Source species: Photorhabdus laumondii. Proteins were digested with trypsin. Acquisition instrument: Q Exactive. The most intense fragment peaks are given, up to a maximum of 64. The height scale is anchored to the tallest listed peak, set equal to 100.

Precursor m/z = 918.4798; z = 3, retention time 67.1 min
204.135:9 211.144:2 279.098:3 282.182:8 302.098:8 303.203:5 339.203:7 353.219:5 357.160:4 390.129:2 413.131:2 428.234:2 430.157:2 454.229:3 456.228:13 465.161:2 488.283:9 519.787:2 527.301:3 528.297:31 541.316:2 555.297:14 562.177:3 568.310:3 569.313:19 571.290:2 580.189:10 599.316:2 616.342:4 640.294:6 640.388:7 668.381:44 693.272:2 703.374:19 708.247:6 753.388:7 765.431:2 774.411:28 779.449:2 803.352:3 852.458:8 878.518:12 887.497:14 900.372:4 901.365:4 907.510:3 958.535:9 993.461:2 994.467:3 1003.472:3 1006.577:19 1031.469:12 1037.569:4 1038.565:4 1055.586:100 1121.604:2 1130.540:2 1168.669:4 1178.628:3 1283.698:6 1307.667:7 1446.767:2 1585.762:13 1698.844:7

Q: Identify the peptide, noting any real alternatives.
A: VPAGMVLPLQN[Deamidated]GEYDIPAIASQGQVGK, probability 98%

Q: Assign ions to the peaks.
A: 204.135 = y2, 211.144 = int(LP), 279.098 = int(YD), 282.182 = int(IPA), 302.098 = int(N[Deamidated]GE), 303.203 = y3, 339.203 = int(PLQ), 353.219 = int(PAIA), 357.160 = int(PAGM), 428.234 = a5, 430.157 = int(QN[Deamidated]GE), 454.229 = int(PLQN[Deamidated]), 456.228 = b5, 465.161 = int(N[Deamidated]GEY), 488.283 = y5, 519.787 = y11-NH3++, 527.301 = a6, 528.297 = y11++, 555.297 = b6, 568.310 = int(PAIASQ), 569.313 = int(PAGMVL), 599.316 = y6-NH3, 616.342 = y6, 640.294 = int(PLQN[Deamidated]GE), 640.388 = a7, 668.381 = b7, 703.374 = y7, 765.431 = b8, 774.411 = y8, 878.518 = b9, 887.497 = y9, 958.535 = y10, 1006.577 = b10, 1037.569 = y11-H2O, 1038.565 = y11-NH3, 1055.586 = y11, 1121.604 = b11, 1168.669 = y12, 1178.628 = b12, 1283.698 = y13, 1307.667 = b13, 1446.767 = y14, 1585.762 = b15, 1698.844 = b16

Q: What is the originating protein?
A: Outer membrane protein assembly factor BamC (bamC, A0A6L9JHH5), residues 52 to 78.